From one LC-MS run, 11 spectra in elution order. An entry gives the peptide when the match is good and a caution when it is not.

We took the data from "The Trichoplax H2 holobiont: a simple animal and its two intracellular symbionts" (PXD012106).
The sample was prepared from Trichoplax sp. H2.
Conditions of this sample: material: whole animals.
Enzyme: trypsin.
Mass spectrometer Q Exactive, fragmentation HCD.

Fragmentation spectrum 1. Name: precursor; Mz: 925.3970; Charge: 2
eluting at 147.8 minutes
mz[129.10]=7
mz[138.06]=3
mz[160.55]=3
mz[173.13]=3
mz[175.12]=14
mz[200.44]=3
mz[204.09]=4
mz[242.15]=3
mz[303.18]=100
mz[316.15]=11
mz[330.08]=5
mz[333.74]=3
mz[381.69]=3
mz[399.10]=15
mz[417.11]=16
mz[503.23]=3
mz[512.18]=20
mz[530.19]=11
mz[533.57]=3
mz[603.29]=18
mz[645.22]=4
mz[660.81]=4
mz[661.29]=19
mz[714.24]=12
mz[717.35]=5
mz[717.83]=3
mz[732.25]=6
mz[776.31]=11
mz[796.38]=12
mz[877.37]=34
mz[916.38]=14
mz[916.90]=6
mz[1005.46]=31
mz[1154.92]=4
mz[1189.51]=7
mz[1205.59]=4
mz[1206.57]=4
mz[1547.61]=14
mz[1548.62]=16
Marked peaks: y1 at 175.12 | y2 at 303.18 | internal-SLD at 316.15 | b3 at 330.08 | b4-H2O at 399.10 | b4 at 417.11 | y8 2+ at 503.23 | b5-H2O at 512.18 | b5 at 530.19 | y10 2+ at 603.29 | b6 at 645.22 | y11 2+ at 660.81 | y5 at 661.29 | b7-H2O at 714.24 | y12 2+ at 717.35 | b7 at 732.25 | y6 at 776.31 | y14 2+ at 796.38 | y7 at 877.37 | prec-H2O 2+ at 916.38 | y8 at 1005.46 | b11 at 1189.51 | b14 at 1547.61 | b14 M+1 at 1548.62
ID: C[Pyro-carbamidomethyl]DASLDSIKTDNEDQR
Posterior probability: 75%

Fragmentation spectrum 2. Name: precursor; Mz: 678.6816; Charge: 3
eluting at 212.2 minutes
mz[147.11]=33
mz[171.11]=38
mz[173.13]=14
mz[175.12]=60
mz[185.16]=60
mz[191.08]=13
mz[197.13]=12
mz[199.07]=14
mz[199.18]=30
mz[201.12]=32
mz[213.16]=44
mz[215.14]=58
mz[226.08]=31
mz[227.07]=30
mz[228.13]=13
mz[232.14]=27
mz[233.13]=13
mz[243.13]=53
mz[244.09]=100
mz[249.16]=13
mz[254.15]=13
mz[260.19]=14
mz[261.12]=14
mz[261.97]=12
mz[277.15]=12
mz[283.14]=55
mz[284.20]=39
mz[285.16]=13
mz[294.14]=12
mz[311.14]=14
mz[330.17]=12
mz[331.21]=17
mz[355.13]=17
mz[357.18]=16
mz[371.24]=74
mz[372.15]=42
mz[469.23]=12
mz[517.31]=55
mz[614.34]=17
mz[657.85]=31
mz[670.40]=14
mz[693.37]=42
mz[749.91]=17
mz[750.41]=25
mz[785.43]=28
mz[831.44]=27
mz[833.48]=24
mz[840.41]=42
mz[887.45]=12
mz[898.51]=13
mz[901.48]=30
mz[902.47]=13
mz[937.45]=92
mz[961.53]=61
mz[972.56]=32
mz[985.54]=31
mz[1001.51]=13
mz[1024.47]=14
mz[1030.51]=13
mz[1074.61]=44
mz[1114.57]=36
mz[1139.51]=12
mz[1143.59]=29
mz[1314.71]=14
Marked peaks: y1 at 175.12 | b2-H2O at 226.08 | b2-NH3 at 227.07 | b2 at 244.09 | internal-SLE at 330.17 | b3-NH3 at 355.13 | y3 at 371.24 | b3 at 372.15 | y11 2+ at 614.34 | y12 2+ at 657.85 | y6 at 670.40 | y13 2+ at 693.37 | y14 2+ at 749.91 | y14 2+ M+1 at 750.41 | y7 at 785.43 | y15 2+ at 831.44 | y8 at 898.51 | y9 at 985.54 | y10 at 1114.57 | y12 at 1314.71
ID: DQQYLASLESLDNGKPVR picked at isotope +1
Posterior probability: 99%
Monoisotopic mass: 2032.0225 Da
Explained intensity: 36%
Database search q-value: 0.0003
Protein match: Aldehyde dehydrogenase domain-containing protein (TRIADDRAFT_37388, B3RSM9)
Position in protein: 92-109

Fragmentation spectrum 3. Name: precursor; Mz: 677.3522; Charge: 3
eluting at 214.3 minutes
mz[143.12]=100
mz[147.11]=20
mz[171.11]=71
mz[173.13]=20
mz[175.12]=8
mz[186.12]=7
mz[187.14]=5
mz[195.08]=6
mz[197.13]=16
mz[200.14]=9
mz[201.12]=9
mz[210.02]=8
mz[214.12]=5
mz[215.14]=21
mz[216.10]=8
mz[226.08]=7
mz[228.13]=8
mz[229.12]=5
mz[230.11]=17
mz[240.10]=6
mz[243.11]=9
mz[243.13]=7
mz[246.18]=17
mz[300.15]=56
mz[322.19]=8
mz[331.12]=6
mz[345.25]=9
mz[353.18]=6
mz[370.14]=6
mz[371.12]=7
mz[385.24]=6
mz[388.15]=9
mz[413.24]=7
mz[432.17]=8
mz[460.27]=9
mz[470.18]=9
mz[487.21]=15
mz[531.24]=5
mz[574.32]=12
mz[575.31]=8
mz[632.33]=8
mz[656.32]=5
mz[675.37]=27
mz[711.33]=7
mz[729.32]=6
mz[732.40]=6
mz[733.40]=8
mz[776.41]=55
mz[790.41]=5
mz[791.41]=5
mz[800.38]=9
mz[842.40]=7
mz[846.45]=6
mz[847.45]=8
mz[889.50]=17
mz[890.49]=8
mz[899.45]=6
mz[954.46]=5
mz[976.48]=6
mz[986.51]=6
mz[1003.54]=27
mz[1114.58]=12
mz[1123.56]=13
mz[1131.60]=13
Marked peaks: a2 at 143.12 | y1 at 147.11 | b2 at 171.11 | y3 2+ at 173.13 | internal-NV-CO at 186.12 | internal-LT-CO at 187.14 | internal-LT-H2O at 197.13 | internal-VQ-CO at 200.14 | internal-VE-CO at 201.12 | internal-NV at 214.12 | internal-LT at 215.14 | internal-TN at 216.10 | internal-VQ at 228.13 | internal-VE at 229.12 | internal-QN at 243.11 | internal-EI at 243.13 | y2 at 246.18 | b3 at 300.15 | internal-TND at 331.12 | y3 at 345.25 | a4 at 385.24 | internal-N[Deamidated]GTN at 388.15 | b4 at 413.24 | internal-TTND at 432.17 | y4 at 460.27 | y5 at 574.32 | y6 at 675.37 | y7 at 776.41 | b8 at 800.38 | y8 at 889.50 | b9 at 899.45 | y9-NH3 at 986.51 | y9 at 1003.54 | y10-NH3 at 1114.58 | y10 at 1131.60
ID: AVEIN[Deamidated]GTNVQNLTTNDVVK
Posterior probability: 80%
Other candidates: AVEINGTN[Deamidated]VQNLTTNDVVK (15%)
The peaks do not settle the modification site.
Protein match: PDZ domain-containing protein (TRIADDRAFT_52081, B3RLQ2)
Position in protein: 169-187

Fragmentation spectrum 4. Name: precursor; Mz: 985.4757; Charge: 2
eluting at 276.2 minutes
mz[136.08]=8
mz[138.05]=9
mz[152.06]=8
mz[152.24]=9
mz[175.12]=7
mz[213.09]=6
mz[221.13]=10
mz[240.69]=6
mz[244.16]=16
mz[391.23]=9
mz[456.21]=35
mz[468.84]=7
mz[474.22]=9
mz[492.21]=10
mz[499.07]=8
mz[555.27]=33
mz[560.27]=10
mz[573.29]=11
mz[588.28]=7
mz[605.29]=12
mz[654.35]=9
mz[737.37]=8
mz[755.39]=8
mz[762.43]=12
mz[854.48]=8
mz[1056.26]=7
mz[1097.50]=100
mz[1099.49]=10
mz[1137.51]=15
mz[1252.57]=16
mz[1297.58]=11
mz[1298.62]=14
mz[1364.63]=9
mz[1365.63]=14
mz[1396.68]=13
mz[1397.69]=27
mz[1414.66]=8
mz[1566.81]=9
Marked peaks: a2 at 221.13 | y2 at 244.16 | y3 at 391.23 | b4 at 492.21 | b5 at 605.29 | y12 at 1365.63
ID: FTENILN[Deamidated]GEEMATQFPK
Posterior probability: 70%
Other candidates: FTENILNGEEMATQFPK picked at isotope +1 (20%)
Either deamidation, or the instrument picked a heavier isotope.
Protein match: glutathione transferase (TRIADDRAFT_30702, B3S7H9)
Position in protein: 133-149

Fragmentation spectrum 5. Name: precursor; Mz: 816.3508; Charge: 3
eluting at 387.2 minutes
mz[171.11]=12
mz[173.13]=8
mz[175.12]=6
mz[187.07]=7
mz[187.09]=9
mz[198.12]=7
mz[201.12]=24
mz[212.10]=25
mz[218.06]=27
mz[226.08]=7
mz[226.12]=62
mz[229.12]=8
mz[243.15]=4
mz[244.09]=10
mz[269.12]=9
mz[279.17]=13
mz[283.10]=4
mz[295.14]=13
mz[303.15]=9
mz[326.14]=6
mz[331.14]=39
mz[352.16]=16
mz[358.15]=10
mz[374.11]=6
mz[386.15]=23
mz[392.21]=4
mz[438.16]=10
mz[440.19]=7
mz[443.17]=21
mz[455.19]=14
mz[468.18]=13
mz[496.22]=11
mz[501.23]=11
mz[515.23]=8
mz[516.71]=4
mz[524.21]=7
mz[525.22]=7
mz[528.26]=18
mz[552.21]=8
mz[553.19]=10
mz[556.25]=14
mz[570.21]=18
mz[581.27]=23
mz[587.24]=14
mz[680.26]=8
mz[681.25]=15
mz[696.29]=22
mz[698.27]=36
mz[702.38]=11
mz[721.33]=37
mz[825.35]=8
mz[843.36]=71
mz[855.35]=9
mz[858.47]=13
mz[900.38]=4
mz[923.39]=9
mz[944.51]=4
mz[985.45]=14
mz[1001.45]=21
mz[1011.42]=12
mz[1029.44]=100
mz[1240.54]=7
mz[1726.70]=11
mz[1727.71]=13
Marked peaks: b2 at 187.07 | internal-GGE-H2O at 226.08 | internal-GGE at 244.09 | internal-PNG at 269.12 | y2 at 279.17 | internal-PNGG at 326.14 | internal-C[Carbamidomethyl]GL at 331.14 | internal-PQC[Carbamidomethyl] at 386.15 | a5 at 440.19 | internal-PQC[Carbamidomethyl]G at 443.17 | b5 at 468.18 | y4 at 496.22 | b9 2+ at 515.23 | internal-PQC[Carbamidomethyl]GL at 556.25 | internal-PNGGED at 570.21 | b6 at 581.27 | b7 at 696.29 | y6 at 721.33 | b8-H2O at 825.35 | b8 at 843.36 | b16-NH3 2+ at 855.35 | a9 at 1001.45 | b9-H2O at 1011.42 | b9 at 1029.44 | b11 at 1240.54 | b16 at 1726.70 | b16 M+1 at 1727.71
ID: DASGHLDFWPNGGEDQPQC[Carbamidomethyl]GLF
Posterior probability: 90%
Monoisotopic mass: 2446.0284 Da
Explained intensity: 53%
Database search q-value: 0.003
Termini: one end was not made by the enzyme

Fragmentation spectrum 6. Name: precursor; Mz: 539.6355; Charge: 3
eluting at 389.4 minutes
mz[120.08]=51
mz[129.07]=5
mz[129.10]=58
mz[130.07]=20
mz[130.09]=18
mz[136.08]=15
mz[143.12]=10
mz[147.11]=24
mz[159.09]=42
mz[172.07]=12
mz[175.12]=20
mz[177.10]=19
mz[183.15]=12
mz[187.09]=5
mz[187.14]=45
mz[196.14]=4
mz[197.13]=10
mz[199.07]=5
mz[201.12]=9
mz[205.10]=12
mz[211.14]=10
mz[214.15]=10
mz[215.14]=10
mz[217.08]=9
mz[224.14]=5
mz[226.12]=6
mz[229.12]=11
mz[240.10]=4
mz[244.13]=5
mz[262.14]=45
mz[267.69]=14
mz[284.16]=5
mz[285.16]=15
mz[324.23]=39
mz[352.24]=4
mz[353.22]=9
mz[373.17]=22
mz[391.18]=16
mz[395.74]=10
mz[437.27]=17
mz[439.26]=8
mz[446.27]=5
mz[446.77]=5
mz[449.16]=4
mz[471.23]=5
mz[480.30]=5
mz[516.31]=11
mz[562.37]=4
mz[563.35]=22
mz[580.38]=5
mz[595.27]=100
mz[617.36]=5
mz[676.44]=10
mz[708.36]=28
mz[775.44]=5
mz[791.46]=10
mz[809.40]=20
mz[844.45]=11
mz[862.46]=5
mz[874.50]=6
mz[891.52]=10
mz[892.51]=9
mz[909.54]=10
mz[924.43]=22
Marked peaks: y1-H2O at 129.10 | y1-NH3 at 130.09 | y1 at 147.11 | Imm-W at 159.09 | b2 at 172.07 | y2-NH3 at 201.12 | b3 at 285.16 | y5 at 516.31 | y6 at 617.36 | y8 at 775.44 | y9-H2O at 844.45 | y9 at 862.46
ID: NGLLGLWSGTTANLAK picked at isotope +1
Posterior probability: 90%
Monoisotopic mass: 1614.8730 Da
Explained intensity: 22%
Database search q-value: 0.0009
Protein match: Solute carrier family 25 member 43 (TRIADDRAFT_36034, B3RW99)
Position in protein: 262-277

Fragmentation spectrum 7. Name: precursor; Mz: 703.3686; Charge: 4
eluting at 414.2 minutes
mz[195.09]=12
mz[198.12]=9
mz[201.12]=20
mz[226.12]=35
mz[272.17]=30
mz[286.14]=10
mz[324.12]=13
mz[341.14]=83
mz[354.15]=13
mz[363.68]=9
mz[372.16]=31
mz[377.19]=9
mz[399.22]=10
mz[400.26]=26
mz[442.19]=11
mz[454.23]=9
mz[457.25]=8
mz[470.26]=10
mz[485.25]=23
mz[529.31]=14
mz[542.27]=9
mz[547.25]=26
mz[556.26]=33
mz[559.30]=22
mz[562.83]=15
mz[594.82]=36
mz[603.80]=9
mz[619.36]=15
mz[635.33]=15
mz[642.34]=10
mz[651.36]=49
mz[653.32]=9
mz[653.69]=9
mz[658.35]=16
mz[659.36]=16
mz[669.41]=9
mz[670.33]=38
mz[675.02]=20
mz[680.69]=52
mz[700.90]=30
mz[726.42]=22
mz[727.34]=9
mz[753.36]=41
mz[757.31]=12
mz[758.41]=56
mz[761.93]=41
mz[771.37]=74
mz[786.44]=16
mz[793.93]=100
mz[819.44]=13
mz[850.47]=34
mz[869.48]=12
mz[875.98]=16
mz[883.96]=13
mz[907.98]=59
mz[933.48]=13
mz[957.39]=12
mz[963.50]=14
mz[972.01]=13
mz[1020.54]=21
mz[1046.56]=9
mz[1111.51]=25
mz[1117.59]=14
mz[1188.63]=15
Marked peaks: internal-PQ-CO at 198.12 | internal-PQ at 226.12 | y2 at 272.17 | internal-ADV at 286.14 | internal-PQD at 341.14 | b3-H2O at 354.15 | b3 at 372.16 | b7-H2O 2+ at 377.19 | internal-IADV at 399.22 | y3 at 400.26 | internal-TPQD at 442.19 | internal-PQDI at 454.23 | a4 at 457.25 | b4 at 485.25 | y4 at 529.31 | b5 at 542.27 | b10-H2O 2+ at 547.25 | b10 2+ at 556.26 | y9 2+ at 559.30 | y10-CH4SO 2+ at 562.83 | y10 2+ at 594.82 | b11-H2O 2+ at 603.80 | y11-CH4SO 2+ at 619.36 | a6 at 642.34 | y11 2+ at 651.36 | y5 at 658.35 | b6 at 670.33 | y18 3+ at 680.69 | y12 2+ at 700.90 | y13-CH4SO 2+ at 726.42 | b7-H2O at 753.36 | y13 2+ at 758.41 | y14-CH4SO 2+ at 761.93 | b7 at 771.37 | y6 at 786.44 | y14 2+ at 793.93 | y15 2+ at 850.47 | y7-CH4SO at 869.48 | y16-CH4SO 2+ at 875.98 | y16 2+ at 907.98 | y7 at 933.48 | y17-NH3 2+ at 963.50 | y17 2+ at 972.01 | y18 2+ at 1020.54 | y8 at 1046.56 | b10 at 1111.51 | y9 at 1117.59 | y10 at 1188.63
ID: FSHLGQTPQDIADVIAALM[Oxidation]KEEKPR
Posterior probability: 75%

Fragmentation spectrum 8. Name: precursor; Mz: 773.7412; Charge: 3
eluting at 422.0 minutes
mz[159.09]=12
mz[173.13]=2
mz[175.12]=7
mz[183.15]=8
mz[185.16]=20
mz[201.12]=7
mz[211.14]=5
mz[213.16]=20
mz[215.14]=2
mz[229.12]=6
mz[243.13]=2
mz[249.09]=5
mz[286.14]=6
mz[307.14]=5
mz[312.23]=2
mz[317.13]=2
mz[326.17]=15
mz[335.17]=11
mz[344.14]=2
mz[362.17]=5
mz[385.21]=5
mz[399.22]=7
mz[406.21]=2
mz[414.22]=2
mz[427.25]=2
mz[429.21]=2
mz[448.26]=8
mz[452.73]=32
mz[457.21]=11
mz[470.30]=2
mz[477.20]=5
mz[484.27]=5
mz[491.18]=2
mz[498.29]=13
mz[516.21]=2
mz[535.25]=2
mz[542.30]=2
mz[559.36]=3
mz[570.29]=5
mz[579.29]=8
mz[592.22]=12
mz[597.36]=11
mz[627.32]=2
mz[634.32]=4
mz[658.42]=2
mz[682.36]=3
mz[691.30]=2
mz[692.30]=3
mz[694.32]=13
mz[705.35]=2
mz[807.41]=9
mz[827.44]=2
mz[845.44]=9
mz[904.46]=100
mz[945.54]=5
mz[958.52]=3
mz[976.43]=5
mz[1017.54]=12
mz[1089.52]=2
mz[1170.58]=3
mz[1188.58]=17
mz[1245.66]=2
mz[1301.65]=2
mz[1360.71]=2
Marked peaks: internal-VT-CO at 173.13 | internal-LP-CO at 183.15 | a2 at 185.16 | internal-VT at 201.12 | internal-LP at 211.14 | b2 at 213.16 | internal-LD at 229.12 | internal-TM[Oxidation] at 249.09 | internal-VDA at 286.14 | b3 at 312.23 | internal-PLD at 326.17 | y3 at 335.17 | internal-LDD at 344.14 | internal-TM[Oxidation]L at 362.17 | internal-VVDA at 385.21 | b4 at 427.25 | y4 at 448.26 | y8 2+ at 452.73 | internal-PLDM at 457.21 | internal-TM[Oxidation]LD at 477.20 | internal-M[Oxidation]LDD at 491.18 | b5 at 498.29 | internal-PLDMI at 570.29 | y5 at 579.29 | b6 at 597.36 | internal-PLDMIG at 627.32 | y6 at 694.32 | y7 at 807.41 | b8-H2O at 827.44 | b8 at 845.44 | y8 at 904.46 | b9 at 958.52 | y9 at 1017.54 | b11-H2O at 1170.58 | b11 at 1188.58 | y11 at 1245.66 | b12 at 1301.65
ID: IVVDAVTM[Oxidation]LDDLLPLDMIGMK picked at isotope +1
Posterior probability: 99%
Monoisotopic mass: 2317.1983 Da
Explained intensity: 80%
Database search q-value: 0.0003
Protein match: T-complex protein 1 subunit eta (TRIADDRAFT_51102, B3SBX6)
Position in protein: 182-202

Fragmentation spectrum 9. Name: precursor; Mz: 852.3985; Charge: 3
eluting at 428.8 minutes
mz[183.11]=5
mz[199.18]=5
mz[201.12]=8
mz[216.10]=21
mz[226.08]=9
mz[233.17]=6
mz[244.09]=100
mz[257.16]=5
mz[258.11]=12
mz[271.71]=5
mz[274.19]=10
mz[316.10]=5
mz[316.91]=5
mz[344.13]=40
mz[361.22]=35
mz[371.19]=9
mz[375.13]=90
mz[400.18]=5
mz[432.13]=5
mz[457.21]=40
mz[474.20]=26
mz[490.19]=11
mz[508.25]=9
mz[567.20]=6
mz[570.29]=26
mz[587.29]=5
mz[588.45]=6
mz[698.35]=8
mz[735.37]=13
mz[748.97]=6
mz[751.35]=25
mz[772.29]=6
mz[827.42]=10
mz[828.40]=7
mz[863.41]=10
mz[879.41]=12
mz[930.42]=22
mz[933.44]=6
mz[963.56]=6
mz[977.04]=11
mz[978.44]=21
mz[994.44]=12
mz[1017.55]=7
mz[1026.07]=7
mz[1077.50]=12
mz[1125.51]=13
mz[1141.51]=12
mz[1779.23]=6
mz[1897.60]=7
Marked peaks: a2 at 216.10 | b2-H2O at 226.08 | b2 at 244.09 | y2-NH3 at 257.16 | internal-QE at 258.11 | y2 at 274.19 | internal-PMD at 344.13 | y3 at 361.22 | internal-IQE at 371.19 | b3 at 375.13 | internal-EMVP at 457.21 | b4 at 474.20 | y4 at 508.25 | internal-PMDLI at 570.29 | internal-PMDLIQ at 698.35 | y6 at 751.35 | y7 at 879.41 | y8 at 994.44 | y9 at 1141.51
ID: NEMVPMDLIQELFDQGWM[Oxidation]SVR picked at isotope +1
Posterior probability: 98%
Monoisotopic mass: 2553.1702 Da
Explained intensity: 67%
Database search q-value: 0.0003
Protein match: Short/branched chain specific acyl-CoA dehydrogenase, mitochondrial (TRIADDRAFT_19851, B3RK82)
Position in protein: 45-65

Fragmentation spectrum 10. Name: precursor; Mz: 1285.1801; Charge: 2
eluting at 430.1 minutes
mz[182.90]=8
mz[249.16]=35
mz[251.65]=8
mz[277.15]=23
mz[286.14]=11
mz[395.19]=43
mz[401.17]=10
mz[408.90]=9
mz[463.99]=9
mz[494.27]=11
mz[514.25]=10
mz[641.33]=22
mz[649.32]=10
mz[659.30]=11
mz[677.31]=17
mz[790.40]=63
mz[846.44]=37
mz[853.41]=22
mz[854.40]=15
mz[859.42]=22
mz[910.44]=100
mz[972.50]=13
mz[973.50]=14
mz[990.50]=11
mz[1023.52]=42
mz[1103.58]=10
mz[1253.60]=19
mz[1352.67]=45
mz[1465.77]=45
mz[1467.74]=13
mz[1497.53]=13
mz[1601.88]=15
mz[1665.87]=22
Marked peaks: a2 at 249.16 | b2 at 277.15 | internal-DGL at 286.14 | y3 at 395.19 | internal-IDDG at 401.17 | y4 at 494.27 | y5 at 641.33 | a6 at 649.32 | b6-H2O at 659.30 | b6 at 677.31 | b7 at 790.40 | y8-CH4SO at 846.44 | y7 at 853.41 | y8 at 910.44 | b9-H2O at 972.50 | b9-H2O M+1 at 973.50 | b9 at 990.50 | y9 at 1023.52 | b10 at 1103.58 | y11 at 1253.60 | y12 at 1352.67 | y13 at 1465.77 | y15-CH4SO at 1601.88 | y15 at 1665.87
ID: IYIDDGLISLLVTEIGPDFVM[Oxidation]TK picked at isotope +1
Posterior probability: 99%
Monoisotopic mass: 2567.3444 Da
Explained intensity: 86%
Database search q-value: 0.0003
Protein match: Pyruvate kinase (TRIADDRAFT_35480, B3RNS0)
Position in protein: 130-152

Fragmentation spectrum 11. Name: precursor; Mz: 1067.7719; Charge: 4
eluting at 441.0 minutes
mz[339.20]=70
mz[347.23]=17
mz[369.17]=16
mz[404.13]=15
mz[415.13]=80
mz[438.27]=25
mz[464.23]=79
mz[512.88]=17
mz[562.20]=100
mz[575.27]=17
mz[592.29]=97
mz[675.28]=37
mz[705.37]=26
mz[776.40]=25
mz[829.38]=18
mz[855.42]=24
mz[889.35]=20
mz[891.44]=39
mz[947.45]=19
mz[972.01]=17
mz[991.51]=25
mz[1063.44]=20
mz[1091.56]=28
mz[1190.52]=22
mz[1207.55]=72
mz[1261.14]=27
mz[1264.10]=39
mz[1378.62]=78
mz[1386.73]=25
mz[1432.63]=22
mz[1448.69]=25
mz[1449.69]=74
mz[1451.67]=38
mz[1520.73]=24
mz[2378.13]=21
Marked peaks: internal-PQL at 339.20 | internal-PQLV at 438.27 | y3 at 464.23 | y4-NH3 at 575.27 | y4 at 592.29 | y5 at 705.37 | y6 at 776.40 | y7 at 891.44 | b9 at 947.45 | y9 at 1091.56 | b11 at 1190.52 | y12 at 1448.69 | y12 M+1 at 1449.69 | y21 at 2378.13
ID: LGDNDATLFDQLFPQLVTELTEDGLANDQTVDAIQWMK picked at isotope +3
Posterior probability: 65%
Other candidates: LGDNDATLFDQLFPQLVTELTEDGLAN[Deamidated]DQTVDAIQWMK picked at isotope +2 (15%); LGDNDATLFDQLFPQLVTELTEDGLANDQ[Deamidated]TVDAIQWMK picked at isotope +2 (5%)
Either deamidation, or the instrument picked a heavier isotope.
Protein match: Farnesyl pyrophosphate synthase (TRIADDRAFT_31406, B3S8W6)
Position in protein: 9-46